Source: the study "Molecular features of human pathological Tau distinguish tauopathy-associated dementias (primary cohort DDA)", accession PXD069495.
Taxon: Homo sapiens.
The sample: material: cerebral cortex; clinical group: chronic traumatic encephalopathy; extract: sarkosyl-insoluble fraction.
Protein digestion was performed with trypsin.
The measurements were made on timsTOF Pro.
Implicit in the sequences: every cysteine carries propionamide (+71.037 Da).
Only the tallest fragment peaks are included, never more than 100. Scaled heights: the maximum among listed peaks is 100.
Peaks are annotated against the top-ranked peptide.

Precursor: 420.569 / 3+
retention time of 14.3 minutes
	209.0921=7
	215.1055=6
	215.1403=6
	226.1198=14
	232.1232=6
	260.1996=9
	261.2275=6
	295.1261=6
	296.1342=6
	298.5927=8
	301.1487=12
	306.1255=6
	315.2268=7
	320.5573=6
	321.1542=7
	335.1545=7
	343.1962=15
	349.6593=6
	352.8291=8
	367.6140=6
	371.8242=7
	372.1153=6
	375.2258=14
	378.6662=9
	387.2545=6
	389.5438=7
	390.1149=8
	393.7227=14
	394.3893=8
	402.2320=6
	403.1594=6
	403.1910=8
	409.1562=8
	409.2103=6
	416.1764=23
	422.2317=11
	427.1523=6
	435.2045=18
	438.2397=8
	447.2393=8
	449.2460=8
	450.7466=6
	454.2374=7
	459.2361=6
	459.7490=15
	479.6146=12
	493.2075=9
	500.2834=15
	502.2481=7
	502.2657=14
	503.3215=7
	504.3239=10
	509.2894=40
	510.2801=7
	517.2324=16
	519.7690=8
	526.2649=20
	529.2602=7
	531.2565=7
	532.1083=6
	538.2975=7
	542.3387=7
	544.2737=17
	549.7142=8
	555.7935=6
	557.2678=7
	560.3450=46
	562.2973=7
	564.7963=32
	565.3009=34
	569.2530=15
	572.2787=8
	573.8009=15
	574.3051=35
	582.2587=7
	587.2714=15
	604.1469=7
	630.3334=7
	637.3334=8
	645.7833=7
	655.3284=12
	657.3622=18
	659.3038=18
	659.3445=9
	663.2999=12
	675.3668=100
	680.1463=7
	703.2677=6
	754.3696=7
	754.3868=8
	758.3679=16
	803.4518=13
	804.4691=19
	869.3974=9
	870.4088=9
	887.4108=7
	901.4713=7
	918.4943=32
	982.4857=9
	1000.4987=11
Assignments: y2 +LK (260.1996), y3 +D (375.2258), y4 +K (503.3215), y5 +G (560.3450), y6 +N(deam) (675.3668), y7 +K (803.4518), y7++ (402.2320), y8 +D (918.4943), y8++ (459.7490), y9++ +V (509.2894), y10++ +E (573.8009), b9 (1000.4987), y5-H2O (542.3387), y6-H2O (657.3622), y7-NH3++ (393.7227), y8-NH3 (901.4713), y8-H2O++ (450.7466), y9-H2O++ (500.2834), y10-H2O++ (564.7963), y10-NH3++ (565.3009), b9-H2O (982.4857), a2 (215.1403), internal VDK (343.1962), internal DKN(deam)G (416.1764)
Matches:
1) IEVDKN(deam)GKDLK | 0.99
PTMs: deamidation on N6 | Molecular formula: C54H94N14O20 | Monoisotopic mass: 1258.6769 Da | Explained intensity: 41% | Bonds covered: 9 of 10 | Taxon: Homo sapiens | Neutral mass: 1258.685 Da | Order not fixed by the main ion series: L10-K11